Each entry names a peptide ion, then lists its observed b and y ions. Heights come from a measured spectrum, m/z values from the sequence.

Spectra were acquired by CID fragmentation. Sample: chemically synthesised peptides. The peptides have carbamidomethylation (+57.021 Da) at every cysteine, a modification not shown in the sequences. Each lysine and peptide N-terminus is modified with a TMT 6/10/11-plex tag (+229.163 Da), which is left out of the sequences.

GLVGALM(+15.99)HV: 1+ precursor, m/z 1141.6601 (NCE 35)
400.276 | 50 <b2>
499.344 | 210 <b3>
515.265 | 30 <y4>
556.366 | 170 <b4>
586.302 | 20 <y5>
627.403 | 450 <b5>
643.323 | 160 <y6>
740.487 | 769 <b6>
742.392 | 110 <y7>
855.476 | 60 <y8>
887.522 | 689 <b7>
1024.581 | 999 <b8>

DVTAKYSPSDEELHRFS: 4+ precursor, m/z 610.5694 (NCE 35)
253.118 | 10 <y2>
273.643 | 90 <y4++>
330.185 | 80 <y5++>
345.197 | 50 <b1>
394.706 | 20 <y6++>
409.219 | 190 <y3>
444.266 | 30 <b2>
459.227 | 120 <y7++>
487.308 | 270 <b5++>
489.556 | 10 <y12+++>
516.741 | 40 <y8++>
545.313 | 50 <b3>
546.278 | 460 <y4>
560.257 | 20 <y9++>
568.839 | 480 <b6++>
612.355 | 30 <b7++>
616.350 | 20 <b4>
632.321 | 10 <y14+++>
652.299 | 20 <y11++>
659.362 | 240 <y5>
660.882 | 30 <b8++>
666.004 | 20 <y15+++>
677.686 | 40 <b14+++>
699.027 | 30 <y16+++>
704.398 | 160 <b9++>
729.720 | 270 <b15+++>
761.911 | 999 <b10++>
778.743 | 20 <b16+++>
788.405 | 120 <y6>
826.433 | 320 <b11++>
890.954 | 649 <b12++>
917.448 | 40 <y7>
947.978 | 200 <y14++>
1032.474 | 30 <y8>
1119.506 | 20 <y9>
1216.559 | 30 <y10>

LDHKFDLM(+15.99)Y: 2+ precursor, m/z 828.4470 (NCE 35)
343.254 | 40 <b1>
442.201 | 10 <y3>
458.281 | 330 <b2>
476.803 | 40 <b4++>
550.337 | 60 <b5++>
595.340 | 30 <b3>
599.810 | 30 <y7++>
607.850 | 999 <b6++>
664.392 | 140 <b7++>
737.910 | 230 <b8++>
952.598 | 20 <b4>
1061.554 | 30 <y6>
1198.613 | 190 <y7>
1214.693 | 40 <b6>
1313.640 | 30 <y8>

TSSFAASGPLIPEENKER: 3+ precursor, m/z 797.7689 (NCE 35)
331.218 | 30 <b1>
388.235 | 90 <y4++>
418.250 | 30 <b2>
452.756 | 90 <y5++>
505.282 | 70 <b3>
517.277 | 20 <y6++>
565.804 | 559 <y7++>
622.346 | 100 <y8++>
652.350 | 120 <b4>
661.419 | 20 <y3>
678.888 | 20 <y9++>
723.387 | 290 <b5>
727.414 | 150 <y10++>
755.925 | 160 <y11++>
775.462 | 320 <y4>
834.960 | 110 <y13++>
870.478 | 60 <y14++>
881.457 | 130 <b7>
904.505 | 50 <y5>
938.478 | 380 <b8>
944.012 | 60 <y15++>
987.528 | 60 <y16++>
1031.044 | 120 <y17++>
1033.548 | 30 <y6>
1035.531 | 20 <b9>
1044.573 | 30 <b16++>
1109.094 | 140 <b17++>
1130.600 | 999 <y7>
1148.615 | 170 <b10>
1243.684 | 60 <y8>
1261.699 | 160 <b11>
1356.768 | 10 <y9>
1453.821 | 20 <y10>
1487.794 | 20 <b13>
1510.843 | 10 <y11>
1597.875 | 10 <y12>

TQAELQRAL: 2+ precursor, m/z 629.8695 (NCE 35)
203.139 | 10 <y2>
331.218 | 140 <b1>
359.240 | 40 <y3>
459.276 | 190 <b2>
464.764 | 20 <y8++>
528.804 | 999 <b7++>
530.314 | 200 <b3>
564.322 | 150 <b8++>
600.383 | 460 <y5>
659.356 | 909 <b4>
729.425 | 110 <y6>
772.440 | 360 <b5>
800.462 | 200 <y7>
900.499 | 240 <b6>
928.521 | 200 <y8>

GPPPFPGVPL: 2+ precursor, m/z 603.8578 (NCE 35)
229.155 | 470 <y2>
481.297 | 20 <b3>
482.297 | 500 <y5>
725.418 | 539 <b5>
726.419 | 180 <y7>
879.493 | 20 <b7>
978.561 | 999 <b8>

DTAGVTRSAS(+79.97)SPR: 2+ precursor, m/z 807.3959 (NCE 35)
272.172 | 360 <y2>
342.639 | 30 <y6++>
345.197 | 899 <b1>
359.204 | 360 <y3>
446.245 | 130 <b2>
465.764 | 10 <b7++>
517.282 | 180 <b3>
520.748 | 10 <y9++>
526.202 | 50 <y4>
544.799 | 70 <b9++>
549.259 | 20 <y10++>
574.303 | 100 <b4>
597.239 | 40 <y5>
635.301 | 569 <y12++>
671.814 | 210 <b11++>
673.372 | 220 <b5>
684.271 | 130 <y6>
720.340 | 100 <b12++>
774.419 | 300 <b6>
840.372 | 60 <y7>
930.521 | 290 <b7>
941.420 | 150 <y8>
1017.553 | 120 <b8>
1040.488 | 40 <y9>
1088.590 | 260 <b9>
1097.510 | 180 <y10>
1168.547 | 80 <y11>
1255.588 | 90 <b10>
1269.595 | 999 <y12>
1342.620 | 80 <b11>
1439.673 | 40 <b12>

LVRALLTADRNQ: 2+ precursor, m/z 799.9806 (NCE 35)
343.254 | 40 <b1>
417.220 | 220 <y3>
442.323 | 30 <b2>
498.842 | 10 <b7++>
534.361 | 200 <b8++>
591.874 | 190 <b9++>
598.424 | 40 <b3>
603.284 | 20 <y5>
628.857 | 30 <y11++>
669.461 | 130 <b4>
704.332 | 60 <y6>
726.946 | 999 <b11++>
782.545 | 300 <b5>
817.416 | 20 <y7>
895.629 | 30 <b6>
930.500 | 20 <y8>
996.677 | 20 <b7>
1001.537 | 80 <y9>
1067.714 | 20 <b8>
1182.741 | 450 <b9>
1452.885 | 30 <b11>